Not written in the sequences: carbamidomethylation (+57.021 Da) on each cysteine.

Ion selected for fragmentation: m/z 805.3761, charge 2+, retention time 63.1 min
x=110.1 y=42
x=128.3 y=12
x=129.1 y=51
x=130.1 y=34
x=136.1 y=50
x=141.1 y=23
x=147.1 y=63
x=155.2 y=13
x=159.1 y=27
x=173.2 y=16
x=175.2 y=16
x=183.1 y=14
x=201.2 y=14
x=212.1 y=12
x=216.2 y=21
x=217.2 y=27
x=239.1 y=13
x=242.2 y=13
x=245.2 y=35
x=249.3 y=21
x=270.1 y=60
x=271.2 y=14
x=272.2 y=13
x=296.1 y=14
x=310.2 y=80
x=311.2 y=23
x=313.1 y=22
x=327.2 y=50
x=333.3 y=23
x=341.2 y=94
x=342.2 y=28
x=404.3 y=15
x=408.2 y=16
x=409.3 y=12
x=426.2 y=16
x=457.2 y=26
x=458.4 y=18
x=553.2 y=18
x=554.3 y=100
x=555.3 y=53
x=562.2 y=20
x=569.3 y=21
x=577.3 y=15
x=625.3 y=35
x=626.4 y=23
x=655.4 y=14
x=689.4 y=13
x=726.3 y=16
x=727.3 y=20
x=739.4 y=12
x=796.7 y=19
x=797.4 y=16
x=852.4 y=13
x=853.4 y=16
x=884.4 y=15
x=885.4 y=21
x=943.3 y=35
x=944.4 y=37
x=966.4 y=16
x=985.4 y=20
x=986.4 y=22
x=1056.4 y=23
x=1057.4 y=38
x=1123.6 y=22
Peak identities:
110.1  imm H
129.1  y1-H2O+
136.1  imm Y
141.1  b2+
147.1  y1+
242.2  a3+
270.1  b3+
310.2  y2+
313.1  a4+
341.2  b4+
457.2  y3+
554.3  y4+
625.3  b6+
726.3  b7+
884.4  y7+
943.3  b9+
985.4  y8+
1056.4  b10+
Proposed sequence: [+26.0157]-GGEAFHTGCIPFYK
Reliability: 90%
Runners-up: -
Modifications: an acetaldehyde adduct on the N-terminus
Calculated monoisotopic mass: 1608.7395 Da
Bond coverage: 10 of 13
Observed mass: 1608.738 Da
Order taken from the database: G1-G2, F5-H6, G8-C9

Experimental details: The sample material stems from Salmonella phage SPN3US. Sample details: material: cells; medium: M9CA medium with glucose. Digestion was done with trypsin. Instrument of acquisition: Orbitrap Fusion Lumos. Fragment m/z values are accurate only to about 0.5.